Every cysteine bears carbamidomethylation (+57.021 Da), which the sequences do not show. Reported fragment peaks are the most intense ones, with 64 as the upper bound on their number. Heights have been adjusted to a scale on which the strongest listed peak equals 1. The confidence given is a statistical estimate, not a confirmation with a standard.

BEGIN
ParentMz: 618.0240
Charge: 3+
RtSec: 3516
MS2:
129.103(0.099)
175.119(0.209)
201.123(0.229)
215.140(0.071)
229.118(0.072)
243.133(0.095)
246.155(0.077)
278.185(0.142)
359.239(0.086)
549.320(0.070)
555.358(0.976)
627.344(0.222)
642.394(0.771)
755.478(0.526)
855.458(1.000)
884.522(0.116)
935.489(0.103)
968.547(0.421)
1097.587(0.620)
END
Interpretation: IRVEELDLELSPVLAR (prob. 99%)
Mods: none
Molecular formula: C82H142N22O26
Mass error: +1.9 ppm
Bond coverage: 9 of 15
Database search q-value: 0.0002
Organism: Caulobacter vibrioides
Cleavage: one end was not made by the enzyme
Peak annotations: 855.46 b7+ | 555.36 y5+ | 642.39 y6+ | 1097.59 b9+ | 755.48 y7+ | 968.55 b8+ | 201.12 internal-LS | 627.34 b5+ | 175.12 y1+ | 278.19 y5++ | 884.52 y8+ | 243.13 internal-EL | 359.24 y3+ | 246.16 y2+ | 229.12 internal-VE | 215.14 internal-EL-CO

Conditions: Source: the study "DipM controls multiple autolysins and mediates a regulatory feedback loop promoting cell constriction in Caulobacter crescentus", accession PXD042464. organism=Caulobacter vibrioides. Sample details: strain: NA1000 derivative; material: cells; extract: anti-FLAG co-immunoprecipitation after formaldehyde crosslinking. Protease used: trypsin. MS/MS on Q Exactive Plus, fragmentation by HCD.